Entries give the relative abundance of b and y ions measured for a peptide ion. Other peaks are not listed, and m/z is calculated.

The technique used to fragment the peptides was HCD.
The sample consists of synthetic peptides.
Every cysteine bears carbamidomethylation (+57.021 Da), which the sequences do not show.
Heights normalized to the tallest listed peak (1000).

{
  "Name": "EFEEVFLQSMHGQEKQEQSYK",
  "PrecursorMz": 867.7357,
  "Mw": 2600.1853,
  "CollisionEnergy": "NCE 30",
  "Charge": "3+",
  "peak_mz": [147.113, 277.118, 310.176, 397.208, 406.161, 525.267, 535.203, 612.796, 634.272, 654.309, 681.326, 746.846, 781.340, 781.851, 782.368, 790.362, 846.372, 854.391, 894.424, 910.463, 910.933, 984.468, 1034.002, 1039.505, 1098.523, 1163.044, 1167.564, 1224.585, 1361.644, 1492.685, 1579.717],
  "RelativeIntensity": [50, 210, 70, 120, 150, 60, 120, 20, 40, 80, 130, 60, 50, 40, 120, 270, 200, 240, 20, 60, 530, 1000, 330, 70, 230, 220, 20, 180, 120, 20, 20],
  "ion": ["y1", "b2", "y2", "y3", "b3", "y4", "b4", "y10^2", "b5", "y5", "y11^2", "y12^2", "b6", "b13^2", "y6", "y13^2", "b14^2", "y14^2", "b7", "y7", "y15^2", "y16^2", "y17^2", "y8", "y18^2", "y19^2", "y9", "y10", "y11", "y12", "y13"]
}

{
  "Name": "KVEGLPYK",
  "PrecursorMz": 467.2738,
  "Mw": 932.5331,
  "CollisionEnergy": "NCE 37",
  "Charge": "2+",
  "peak_mz": [147.113, 228.171, 310.176, 357.213, 407.229, 414.235, 520.313, 527.319, 577.334, 624.372, 706.377, 787.435, 805.445],
  "RelativeIntensity": [330, 40, 250, 20, 1000, 30, 40, 280, 110, 20, 220, 20, 170],
  "ion": ["y1", "b2", "y2", "b3", "y3", "b4", "y4", "b5", "y5", "b6", "y6", "b7", "y7"]
}

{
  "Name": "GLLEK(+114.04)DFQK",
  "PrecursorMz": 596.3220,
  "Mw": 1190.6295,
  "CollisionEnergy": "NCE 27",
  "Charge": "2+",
  "peak_mz": [147.113, 171.113, 275.171, 284.197, 390.206, 413.239, 422.240, 454.727, 511.269, 537.267, 567.811, 655.377, 770.404, 779.405, 908.447, 917.473, 1021.531, 1045.531],
  "RelativeIntensity": [180, 240, 60, 210, 20, 60, 140, 90, 1000, 220, 180, 60, 60, 590, 900, 60, 620, 120],
  "ion": ["y1", "b2", "y2", "b3", "y5^2", "b4", "y3", "y6^2", "y7^2", "y4", "y8^2", "b5", "b6", "y5", "y6", "b7", "y7", "b8"]
}

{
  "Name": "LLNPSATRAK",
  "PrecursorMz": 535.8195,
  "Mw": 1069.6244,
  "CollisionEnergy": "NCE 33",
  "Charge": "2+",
  "peak_mz": [147.113, 227.175, 317.188, 341.218, 365.714, 422.735, 475.299, 546.336, 633.368, 730.421, 844.464],
  "RelativeIntensity": [80, 300, 20, 90, 350, 150, 50, 90, 190, 1000, 400],
  "ion": ["y1", "b2", "y6^2", "b3", "y7^2", "y8^2", "y4", "y5", "y6", "y7", "y8"]
}